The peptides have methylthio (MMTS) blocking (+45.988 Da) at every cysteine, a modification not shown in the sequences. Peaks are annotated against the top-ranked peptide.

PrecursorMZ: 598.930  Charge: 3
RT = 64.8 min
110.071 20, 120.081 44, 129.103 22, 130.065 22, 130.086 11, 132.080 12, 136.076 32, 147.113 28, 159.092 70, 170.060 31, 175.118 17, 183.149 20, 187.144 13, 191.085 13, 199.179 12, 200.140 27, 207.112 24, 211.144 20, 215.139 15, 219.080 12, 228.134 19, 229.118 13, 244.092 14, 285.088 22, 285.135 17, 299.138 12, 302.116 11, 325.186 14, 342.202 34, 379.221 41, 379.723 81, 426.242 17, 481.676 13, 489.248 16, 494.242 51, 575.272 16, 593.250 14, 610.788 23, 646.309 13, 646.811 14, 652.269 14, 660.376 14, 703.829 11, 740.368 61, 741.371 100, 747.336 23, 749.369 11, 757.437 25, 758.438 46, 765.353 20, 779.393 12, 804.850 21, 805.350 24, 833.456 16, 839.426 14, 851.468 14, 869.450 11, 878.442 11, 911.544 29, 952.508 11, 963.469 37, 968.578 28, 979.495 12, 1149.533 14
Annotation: 129.103 = y_1-H2O, 130.086 = y_1-NH3, 147.113 = y_1, 159.092 = immonium W, 302.116 = b_2, 575.272 = y_9²⁺, 593.250 = p-NH3³⁺, 610.788 = y_10²⁺, 646.309 = y_11²⁺, 646.811 = y_11²⁺ 13C, 660.376 = y_5, 703.829 = y_12²⁺, 747.336 = y_13²⁺, 804.850 = y_14²⁺, 805.350 = y_14²⁺ 13C, 963.469 = y_8, 1149.533 = y_9
Candidates, best first: {"WDSDAAWGMDRVEEK": "almost certain"}
Modified residues: none | Molecular formula: C77H111N21O27S | Theoretical neutral mass: 1793.7679 Da | Matched intensity: 24% | Neutral mass: 1793.768 Da | Order not fixed by the main ion series: G8-D10, R11-E14

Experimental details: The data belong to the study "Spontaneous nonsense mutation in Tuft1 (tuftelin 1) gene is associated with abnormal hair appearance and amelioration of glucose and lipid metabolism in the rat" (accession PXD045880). The sample material stems from Rattus norvegicus. Sample details: strain: BXH6 recombinant inbred; material: liver; genotype: wild type. The digest was prepared with trypsin. Tandem mass spectra were obtained on Orbitrap Exploris 480 by means of HCD fragmentation.